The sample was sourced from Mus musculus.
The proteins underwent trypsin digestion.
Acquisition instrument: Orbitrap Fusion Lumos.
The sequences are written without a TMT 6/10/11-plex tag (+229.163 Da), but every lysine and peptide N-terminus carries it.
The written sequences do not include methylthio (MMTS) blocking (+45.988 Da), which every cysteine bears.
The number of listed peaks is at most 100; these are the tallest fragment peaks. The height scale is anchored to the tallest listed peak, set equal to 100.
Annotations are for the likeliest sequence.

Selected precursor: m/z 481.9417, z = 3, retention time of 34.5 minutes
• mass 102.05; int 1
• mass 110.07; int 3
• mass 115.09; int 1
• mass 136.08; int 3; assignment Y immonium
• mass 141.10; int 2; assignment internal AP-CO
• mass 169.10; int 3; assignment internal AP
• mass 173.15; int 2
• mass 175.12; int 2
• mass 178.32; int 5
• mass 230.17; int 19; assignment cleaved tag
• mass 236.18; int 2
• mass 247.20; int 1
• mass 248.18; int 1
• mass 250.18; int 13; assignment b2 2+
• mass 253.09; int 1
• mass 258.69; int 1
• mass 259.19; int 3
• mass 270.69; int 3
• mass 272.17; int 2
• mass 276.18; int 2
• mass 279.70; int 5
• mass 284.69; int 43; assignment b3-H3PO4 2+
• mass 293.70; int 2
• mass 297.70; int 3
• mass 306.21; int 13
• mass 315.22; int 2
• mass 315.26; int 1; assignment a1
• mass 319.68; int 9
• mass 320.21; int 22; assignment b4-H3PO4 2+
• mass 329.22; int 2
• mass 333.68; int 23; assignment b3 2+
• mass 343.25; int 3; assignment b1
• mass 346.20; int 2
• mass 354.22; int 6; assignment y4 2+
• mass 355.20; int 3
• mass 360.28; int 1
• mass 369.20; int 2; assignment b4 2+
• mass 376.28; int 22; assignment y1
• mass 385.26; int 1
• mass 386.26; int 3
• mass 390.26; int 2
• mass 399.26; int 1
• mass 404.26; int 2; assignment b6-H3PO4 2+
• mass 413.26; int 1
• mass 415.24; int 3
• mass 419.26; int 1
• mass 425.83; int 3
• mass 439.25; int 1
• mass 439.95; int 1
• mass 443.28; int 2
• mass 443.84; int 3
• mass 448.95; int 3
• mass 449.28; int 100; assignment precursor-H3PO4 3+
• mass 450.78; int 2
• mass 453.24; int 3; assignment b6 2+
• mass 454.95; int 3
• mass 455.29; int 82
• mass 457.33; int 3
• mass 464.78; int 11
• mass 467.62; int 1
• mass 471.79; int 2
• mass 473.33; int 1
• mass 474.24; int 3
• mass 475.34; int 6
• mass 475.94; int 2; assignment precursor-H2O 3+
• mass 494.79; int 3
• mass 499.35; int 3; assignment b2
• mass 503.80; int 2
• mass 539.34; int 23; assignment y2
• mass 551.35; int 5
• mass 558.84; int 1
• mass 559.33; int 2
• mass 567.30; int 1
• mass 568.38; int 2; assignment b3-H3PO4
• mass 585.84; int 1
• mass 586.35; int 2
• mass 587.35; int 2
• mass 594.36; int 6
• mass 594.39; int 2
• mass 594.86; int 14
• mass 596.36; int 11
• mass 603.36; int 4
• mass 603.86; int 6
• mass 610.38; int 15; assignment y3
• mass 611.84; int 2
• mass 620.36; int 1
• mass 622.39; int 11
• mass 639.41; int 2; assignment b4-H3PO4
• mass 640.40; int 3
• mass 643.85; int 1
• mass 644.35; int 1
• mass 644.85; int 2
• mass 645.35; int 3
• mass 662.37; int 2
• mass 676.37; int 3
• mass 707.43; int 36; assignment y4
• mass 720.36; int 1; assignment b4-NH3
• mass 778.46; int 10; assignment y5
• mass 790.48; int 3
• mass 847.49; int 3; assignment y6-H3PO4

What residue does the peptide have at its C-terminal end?
Lysine (K).

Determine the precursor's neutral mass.
The m/z less the proton mass (1.00728), all multiplied by 3, is 1442.803 Da.

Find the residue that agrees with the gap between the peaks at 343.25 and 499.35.
The gap amounts to 156.10; the matching residue is arginine (R) at residue mass 156.10.

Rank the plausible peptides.
LRS[Phospho]APAYK
Estimated confidence: 99%

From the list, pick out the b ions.
b1, b2, b3, b4 and b6.

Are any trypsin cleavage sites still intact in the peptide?
Yes, 1: after R2.

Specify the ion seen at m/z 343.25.
The signal at m/z 343.25 corresponds to b1, namely the first residue (L), charge 1+.

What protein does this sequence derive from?
Titin (Ttn, A2ASS6), residues 7948 to 7955.